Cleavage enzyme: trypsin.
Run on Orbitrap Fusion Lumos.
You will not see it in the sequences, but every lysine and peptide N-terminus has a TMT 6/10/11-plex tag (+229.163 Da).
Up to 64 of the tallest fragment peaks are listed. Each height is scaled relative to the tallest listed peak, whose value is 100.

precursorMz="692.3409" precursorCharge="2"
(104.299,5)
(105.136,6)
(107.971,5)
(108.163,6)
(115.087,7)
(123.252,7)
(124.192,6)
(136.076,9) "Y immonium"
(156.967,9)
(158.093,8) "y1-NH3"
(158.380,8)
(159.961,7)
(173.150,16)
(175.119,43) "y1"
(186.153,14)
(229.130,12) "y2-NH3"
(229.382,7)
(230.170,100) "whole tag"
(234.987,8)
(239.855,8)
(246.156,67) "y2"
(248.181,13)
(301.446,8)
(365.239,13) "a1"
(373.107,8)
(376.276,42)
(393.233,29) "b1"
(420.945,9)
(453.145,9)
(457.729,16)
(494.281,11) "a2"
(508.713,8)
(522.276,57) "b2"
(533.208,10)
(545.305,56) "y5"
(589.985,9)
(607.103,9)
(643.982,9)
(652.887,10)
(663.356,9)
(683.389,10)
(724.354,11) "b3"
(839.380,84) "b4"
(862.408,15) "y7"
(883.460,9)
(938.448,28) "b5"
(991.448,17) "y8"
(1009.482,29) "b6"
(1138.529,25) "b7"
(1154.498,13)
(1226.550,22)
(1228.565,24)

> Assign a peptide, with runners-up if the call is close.
YEW[Oxidation]DVAEAR
Chance of being right: 90%